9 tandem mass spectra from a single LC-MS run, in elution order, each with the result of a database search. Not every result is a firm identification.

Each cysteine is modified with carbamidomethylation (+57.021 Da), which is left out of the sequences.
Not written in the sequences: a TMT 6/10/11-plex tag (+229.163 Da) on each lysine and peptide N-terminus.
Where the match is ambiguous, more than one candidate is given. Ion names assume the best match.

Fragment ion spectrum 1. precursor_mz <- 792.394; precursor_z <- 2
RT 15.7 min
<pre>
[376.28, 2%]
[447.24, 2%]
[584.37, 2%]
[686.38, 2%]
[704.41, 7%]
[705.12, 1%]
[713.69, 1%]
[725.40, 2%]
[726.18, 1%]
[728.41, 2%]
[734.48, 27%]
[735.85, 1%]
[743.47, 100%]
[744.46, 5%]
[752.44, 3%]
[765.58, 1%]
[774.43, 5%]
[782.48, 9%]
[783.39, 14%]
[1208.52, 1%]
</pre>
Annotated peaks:
y2 447.24
y3 584.37
y5 782.48
b10 1208.52
b6-H3PO4 704.41
a6 774.43
precursor-H3PO4²⁺ 743.47
precursor-H2O²⁺ 783.39
What it could be:
1. SSGSSS[Phospho]PTHAK	low
2. S[Phospho]SGSSSPTHAK	very low
3. SS[Phospho]GSSSPTHAK	very low
4. SSGS[Phospho]SSPTHAK	very low
Positional isomers that this scan does not fully resolve.

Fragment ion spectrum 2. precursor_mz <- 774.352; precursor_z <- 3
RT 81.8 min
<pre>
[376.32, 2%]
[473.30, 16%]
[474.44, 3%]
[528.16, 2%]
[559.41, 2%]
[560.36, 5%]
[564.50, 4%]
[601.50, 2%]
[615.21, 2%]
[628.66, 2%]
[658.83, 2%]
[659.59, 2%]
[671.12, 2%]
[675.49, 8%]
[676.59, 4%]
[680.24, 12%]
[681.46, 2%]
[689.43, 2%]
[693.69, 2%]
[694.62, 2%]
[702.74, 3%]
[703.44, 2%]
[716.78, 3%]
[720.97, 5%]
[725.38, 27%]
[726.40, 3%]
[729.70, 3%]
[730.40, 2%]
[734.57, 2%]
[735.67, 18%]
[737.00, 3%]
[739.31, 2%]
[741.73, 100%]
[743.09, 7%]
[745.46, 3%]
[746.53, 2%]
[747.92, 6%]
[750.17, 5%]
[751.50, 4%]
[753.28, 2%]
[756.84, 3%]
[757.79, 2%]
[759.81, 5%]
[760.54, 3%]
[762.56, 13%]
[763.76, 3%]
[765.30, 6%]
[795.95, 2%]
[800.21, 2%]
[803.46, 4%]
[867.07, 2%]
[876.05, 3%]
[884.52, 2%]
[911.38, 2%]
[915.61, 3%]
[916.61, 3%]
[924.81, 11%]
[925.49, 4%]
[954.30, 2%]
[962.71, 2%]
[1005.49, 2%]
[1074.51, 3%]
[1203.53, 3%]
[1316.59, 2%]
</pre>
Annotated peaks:
y2 473.30
y3 560.36
y4 675.49
y5 803.46
b8 1074.51
b9 1203.53
b10 1316.59
b10²⁺ 658.83
b12²⁺ 759.81
b15-H3PO4²⁺ 876.05
y10-H2O²⁺ or y10-NH3²⁺ 680.24
b15²⁺ or b16-H3PO4²⁺ 924.81
precursor-H3PO4³⁺ 741.73
y2 iso1 474.44
y4 iso1 676.59
What it could be:
1. S[Phospho]ASSDTSEELN[Deamidated]SQDSPK	fairly high
Modifications: phosphorylation on S1 and deamidation on N11
Calculated monoisotopic mass: 2320.0361 Da
Explained intensity: 50%
Cleavages seen: 7 of 16
Taxon: Mus musculus
Residues whose order the peaks leave open: S1-E8, N11-S12, P16-K17

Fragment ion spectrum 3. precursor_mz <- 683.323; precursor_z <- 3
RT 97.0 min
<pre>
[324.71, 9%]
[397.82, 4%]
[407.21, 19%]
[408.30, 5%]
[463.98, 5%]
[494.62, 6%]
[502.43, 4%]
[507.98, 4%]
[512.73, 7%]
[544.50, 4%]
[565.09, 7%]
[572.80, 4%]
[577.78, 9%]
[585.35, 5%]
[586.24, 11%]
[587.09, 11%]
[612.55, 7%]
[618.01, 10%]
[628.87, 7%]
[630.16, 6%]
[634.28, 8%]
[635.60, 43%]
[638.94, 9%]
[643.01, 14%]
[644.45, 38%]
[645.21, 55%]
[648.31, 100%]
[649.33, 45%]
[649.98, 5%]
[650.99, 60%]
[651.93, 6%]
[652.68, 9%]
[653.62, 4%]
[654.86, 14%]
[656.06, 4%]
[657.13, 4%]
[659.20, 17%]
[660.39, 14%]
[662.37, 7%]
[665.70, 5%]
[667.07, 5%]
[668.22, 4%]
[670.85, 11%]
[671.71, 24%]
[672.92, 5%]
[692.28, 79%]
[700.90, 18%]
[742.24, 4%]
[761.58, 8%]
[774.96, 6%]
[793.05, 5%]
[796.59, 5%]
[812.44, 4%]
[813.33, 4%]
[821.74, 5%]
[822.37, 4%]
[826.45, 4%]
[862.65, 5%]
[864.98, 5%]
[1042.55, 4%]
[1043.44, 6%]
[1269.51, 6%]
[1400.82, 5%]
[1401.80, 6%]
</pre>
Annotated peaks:
y4 407.21
y7 648.31
y7²⁺ 324.71
y8 761.58
b4 659.20
b5 826.45
b7 1042.55
b10²⁺ 644.45
b11 1400.82
b13²⁺ 793.05
b10-H2O²⁺ 635.60
b11-H2O²⁺ 692.28
b14-H2O²⁺ 812.44
precursor-H3PO4³⁺ 650.99
y4 iso1 408.30
y7 iso1 649.33
What it could be:
1. TLSQS[Phospho]SESGTLPSGPPGH	low
2. TLS[Phospho]QSSESGTLPSGPPGH	very low
3. TLSQSS[Phospho]ESGTLPSGPPGH	very low
Positional isomers that this scan does not fully resolve.
Taxon: Mus musculus

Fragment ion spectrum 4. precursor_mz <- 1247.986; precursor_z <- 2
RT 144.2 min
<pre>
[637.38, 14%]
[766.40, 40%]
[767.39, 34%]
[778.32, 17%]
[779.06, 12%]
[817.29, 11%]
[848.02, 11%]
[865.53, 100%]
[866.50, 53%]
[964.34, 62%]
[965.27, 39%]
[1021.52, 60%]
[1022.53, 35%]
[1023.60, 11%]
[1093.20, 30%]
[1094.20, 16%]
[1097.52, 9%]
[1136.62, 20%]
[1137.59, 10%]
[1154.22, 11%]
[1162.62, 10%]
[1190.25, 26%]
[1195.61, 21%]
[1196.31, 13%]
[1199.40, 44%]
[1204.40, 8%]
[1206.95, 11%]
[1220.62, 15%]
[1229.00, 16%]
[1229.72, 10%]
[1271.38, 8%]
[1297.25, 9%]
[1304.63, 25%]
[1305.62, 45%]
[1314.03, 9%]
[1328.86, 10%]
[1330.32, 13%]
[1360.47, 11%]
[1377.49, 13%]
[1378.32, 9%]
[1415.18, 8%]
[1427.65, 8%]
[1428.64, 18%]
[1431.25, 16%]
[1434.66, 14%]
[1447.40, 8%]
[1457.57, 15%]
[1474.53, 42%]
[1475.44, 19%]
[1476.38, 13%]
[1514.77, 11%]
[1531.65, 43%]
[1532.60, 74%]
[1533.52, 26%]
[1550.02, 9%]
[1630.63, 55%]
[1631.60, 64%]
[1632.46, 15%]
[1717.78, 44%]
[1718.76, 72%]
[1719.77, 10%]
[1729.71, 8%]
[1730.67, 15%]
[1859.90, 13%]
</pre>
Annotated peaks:
y7 778.32
y9 964.34
y13 1474.53
y15 1630.63
y16 1729.71
b3 637.38
b4 766.40
b5 865.53
b7 1021.52
b8 1136.62
b11 1531.65
b13 1717.78
y15-H3PO4 1532.60
y16-H3PO4 1631.60
b10-H3PO4 1304.63
precursor-H3PO4²⁺ 1199.40
b5 iso1 866.50
y9 iso1 965.27
b7 iso1 1022.53
b8 iso1 1137.59
y13 iso1 1475.44
y15-H3PO4 iso1 1533.52
y16-H3PO4 iso1 1632.46
What it could be:
1. DYEEVGVDS[Phospho]VEGEGEEEGEE	fairly high
Modifications: phosphorylation on S9
Calculated monoisotopic mass: 2493.9635 Da
Explained intensity: 59%
Cleavages seen: 7 of 19
Residues whose order the peaks leave open: D1-E3, G6-V7, S9-E11, G12-E13, G14-E20

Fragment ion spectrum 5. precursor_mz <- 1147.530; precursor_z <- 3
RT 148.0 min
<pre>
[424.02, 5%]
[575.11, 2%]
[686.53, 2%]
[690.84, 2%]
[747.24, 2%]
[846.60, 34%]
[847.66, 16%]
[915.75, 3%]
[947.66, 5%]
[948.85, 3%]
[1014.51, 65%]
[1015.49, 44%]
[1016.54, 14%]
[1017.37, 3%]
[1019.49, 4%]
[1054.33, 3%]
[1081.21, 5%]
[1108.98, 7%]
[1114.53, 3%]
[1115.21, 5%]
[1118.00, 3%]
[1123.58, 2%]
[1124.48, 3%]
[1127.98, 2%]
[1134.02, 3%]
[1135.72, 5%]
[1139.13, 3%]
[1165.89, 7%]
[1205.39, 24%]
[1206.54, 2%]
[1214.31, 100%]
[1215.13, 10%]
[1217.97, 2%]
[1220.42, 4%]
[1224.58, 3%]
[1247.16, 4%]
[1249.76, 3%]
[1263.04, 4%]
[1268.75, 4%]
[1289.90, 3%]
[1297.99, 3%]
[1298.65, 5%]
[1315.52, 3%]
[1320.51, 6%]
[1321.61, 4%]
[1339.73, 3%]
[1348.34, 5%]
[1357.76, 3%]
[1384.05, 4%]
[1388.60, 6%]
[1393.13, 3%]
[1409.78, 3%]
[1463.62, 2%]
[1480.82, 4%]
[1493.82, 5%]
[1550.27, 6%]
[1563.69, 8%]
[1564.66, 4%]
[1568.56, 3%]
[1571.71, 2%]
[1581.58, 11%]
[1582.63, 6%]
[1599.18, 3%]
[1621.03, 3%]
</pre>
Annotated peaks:
y8 846.60
y9 947.66
y22²⁺ 1214.31
b8 1014.51
y22-H2O²⁺ 1205.39
b14-H3PO4 1621.03
y8 iso1 847.66
y9 iso1 948.85
b8 iso1 1015.49
What it could be:
1. TVSETPAVPPVS[Phospho]EDEDDDDDATPPPVIAPR	low
2. TVSETPAVPPVSEDEDDDDDAT[Phospho]PPPVIAPR	very low
Positional isomers that this scan does not fully resolve.
Taxon: Mus musculus

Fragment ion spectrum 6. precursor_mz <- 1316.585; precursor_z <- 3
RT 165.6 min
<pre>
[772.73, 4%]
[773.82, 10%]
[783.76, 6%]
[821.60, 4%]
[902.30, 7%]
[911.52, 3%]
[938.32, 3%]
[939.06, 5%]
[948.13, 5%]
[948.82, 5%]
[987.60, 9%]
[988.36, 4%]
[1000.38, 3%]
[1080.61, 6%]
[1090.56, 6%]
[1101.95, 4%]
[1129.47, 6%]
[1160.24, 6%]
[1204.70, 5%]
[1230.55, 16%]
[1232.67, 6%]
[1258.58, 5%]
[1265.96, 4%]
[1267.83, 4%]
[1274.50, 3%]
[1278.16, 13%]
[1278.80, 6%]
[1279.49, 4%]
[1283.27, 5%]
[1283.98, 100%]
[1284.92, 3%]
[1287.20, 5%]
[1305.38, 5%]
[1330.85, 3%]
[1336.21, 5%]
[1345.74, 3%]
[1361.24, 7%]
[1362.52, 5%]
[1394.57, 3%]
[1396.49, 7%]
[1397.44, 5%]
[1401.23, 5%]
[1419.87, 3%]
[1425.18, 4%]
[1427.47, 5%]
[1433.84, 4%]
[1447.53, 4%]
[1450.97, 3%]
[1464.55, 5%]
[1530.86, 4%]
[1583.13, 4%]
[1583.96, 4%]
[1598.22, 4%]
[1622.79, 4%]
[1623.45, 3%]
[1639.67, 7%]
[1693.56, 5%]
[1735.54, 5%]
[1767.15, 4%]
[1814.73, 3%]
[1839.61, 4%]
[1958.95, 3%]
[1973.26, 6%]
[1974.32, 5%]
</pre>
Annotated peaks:
y7 783.76
b9 1204.70
b17²⁺ 1080.61
b24-H3PO4²⁺ 1396.49
y19²⁺ or b15²⁺ 987.60
precursor-H3PO4³⁺ 1283.98
What it could be:
1. GVNFAEEPMRSDS[Phospho]EN[Deamidated]GEEEEAAEAGAFNAPVINR selected as M+1	low
2. GVNFAEEPMRS[Phospho]DSENGEEEEAAEAGAFNAPVINR selected as M+2	very low

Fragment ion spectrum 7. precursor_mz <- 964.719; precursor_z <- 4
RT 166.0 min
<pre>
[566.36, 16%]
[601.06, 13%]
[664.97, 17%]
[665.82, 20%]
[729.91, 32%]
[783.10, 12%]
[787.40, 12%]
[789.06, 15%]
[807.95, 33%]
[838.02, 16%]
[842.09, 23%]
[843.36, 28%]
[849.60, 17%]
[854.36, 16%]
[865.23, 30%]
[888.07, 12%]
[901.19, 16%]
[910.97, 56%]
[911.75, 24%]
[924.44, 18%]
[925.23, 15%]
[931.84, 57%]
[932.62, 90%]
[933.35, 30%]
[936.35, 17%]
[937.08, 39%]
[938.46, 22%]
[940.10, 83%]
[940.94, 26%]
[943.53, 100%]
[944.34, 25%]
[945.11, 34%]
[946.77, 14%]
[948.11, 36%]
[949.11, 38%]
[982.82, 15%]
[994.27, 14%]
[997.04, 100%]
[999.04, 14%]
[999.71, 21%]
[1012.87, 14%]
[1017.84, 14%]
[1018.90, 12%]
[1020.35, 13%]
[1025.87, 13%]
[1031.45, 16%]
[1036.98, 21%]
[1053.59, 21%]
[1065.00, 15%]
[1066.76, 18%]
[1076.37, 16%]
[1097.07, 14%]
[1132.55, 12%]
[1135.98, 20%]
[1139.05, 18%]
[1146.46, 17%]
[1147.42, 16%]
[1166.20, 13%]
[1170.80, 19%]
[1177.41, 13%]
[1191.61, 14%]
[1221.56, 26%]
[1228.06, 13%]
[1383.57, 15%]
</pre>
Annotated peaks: none made
What it could be: no reliable match

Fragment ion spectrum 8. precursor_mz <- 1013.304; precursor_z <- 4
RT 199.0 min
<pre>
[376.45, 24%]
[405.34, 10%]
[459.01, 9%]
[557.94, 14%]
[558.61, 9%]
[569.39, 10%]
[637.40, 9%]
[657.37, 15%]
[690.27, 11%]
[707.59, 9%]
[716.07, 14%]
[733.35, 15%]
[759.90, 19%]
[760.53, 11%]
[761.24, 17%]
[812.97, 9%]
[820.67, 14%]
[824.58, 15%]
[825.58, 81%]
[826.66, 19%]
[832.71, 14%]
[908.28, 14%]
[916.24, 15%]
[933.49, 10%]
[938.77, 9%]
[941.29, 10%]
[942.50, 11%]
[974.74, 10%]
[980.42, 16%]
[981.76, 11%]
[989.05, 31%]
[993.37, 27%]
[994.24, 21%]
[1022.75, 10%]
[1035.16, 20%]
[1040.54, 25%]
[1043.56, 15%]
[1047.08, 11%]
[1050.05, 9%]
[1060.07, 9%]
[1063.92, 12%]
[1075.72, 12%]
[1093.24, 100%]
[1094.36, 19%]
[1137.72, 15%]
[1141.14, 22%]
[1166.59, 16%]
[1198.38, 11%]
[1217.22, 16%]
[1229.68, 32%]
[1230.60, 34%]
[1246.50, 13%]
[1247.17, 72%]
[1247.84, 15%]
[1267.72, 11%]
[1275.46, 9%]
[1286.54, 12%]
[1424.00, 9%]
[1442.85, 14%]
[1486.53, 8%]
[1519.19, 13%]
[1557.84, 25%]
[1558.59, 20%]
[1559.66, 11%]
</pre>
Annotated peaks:
y1 376.45
y9²⁺ 557.94
y19²⁺ 1093.24
y21²⁺ 1198.38
y22²⁺ 1247.17
b6 825.58
b10 1229.68
b13 1557.84
b17²⁺ 981.76
b22-H3PO4²⁺ 1217.22
precursor-H3PO4⁴⁺ 989.05
b6 iso1 826.66
What it could be:
1. VNPSVVPPPLPCAPPLPPPPPT[Phospho]PPPLPPASALSDK selected as M+1	medium
2. VNPSVVPPPLPCAPPLPPPPPTPPPLPPASALS[Phospho]DK selected as M+1	very low
Positional isomers that this scan does not fully resolve.

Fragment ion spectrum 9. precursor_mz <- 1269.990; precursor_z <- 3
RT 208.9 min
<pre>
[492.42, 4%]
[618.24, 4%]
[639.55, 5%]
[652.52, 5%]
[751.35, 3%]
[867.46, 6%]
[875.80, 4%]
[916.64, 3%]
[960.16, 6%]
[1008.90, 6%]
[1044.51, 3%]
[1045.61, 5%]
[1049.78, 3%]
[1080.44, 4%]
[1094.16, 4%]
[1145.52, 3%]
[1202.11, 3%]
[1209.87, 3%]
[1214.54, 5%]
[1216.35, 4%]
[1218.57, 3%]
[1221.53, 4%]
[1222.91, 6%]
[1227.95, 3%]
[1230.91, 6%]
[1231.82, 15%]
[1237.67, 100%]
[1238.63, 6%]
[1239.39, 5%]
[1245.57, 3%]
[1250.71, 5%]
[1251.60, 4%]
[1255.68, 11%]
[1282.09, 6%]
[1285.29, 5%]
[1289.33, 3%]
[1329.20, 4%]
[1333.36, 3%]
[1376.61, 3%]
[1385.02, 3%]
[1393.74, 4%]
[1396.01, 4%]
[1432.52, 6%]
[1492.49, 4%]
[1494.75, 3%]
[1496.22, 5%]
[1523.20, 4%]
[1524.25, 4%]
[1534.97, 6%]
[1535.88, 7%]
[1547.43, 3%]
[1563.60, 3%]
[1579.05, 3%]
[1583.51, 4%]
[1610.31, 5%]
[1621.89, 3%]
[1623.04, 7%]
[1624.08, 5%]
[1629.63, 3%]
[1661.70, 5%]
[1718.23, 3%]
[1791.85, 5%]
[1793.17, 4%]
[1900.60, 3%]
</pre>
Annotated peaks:
y3 652.52
y4 751.35
y12 1534.97
y13 1621.89
b2 492.42
b9 1245.57
b15²⁺ 1044.51
b16²⁺ 1094.16
b22²⁺ 1393.74
b26²⁺ 1579.05
b4-H3PO4 618.24
b14-H3PO4²⁺ 960.16
What it could be:
1. FN[Deamidated]GS[Phospho]TEALDKLDADAVSPTVSQLSAVFEK	medium

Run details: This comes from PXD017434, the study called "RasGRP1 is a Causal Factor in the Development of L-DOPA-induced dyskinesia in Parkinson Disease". Material from Mus musculus was analysed. Conditions of this sample: material: striatum; treatment: L-DOPA; extract: phosphopeptide enrichment (Fe-NTA). Proteins were subjected to digestion with trypsin. Note that the data were acquired on Orbitrap Fusion with CID fragmentation. The fragment scans are low resolution (about ±0.5 m/z).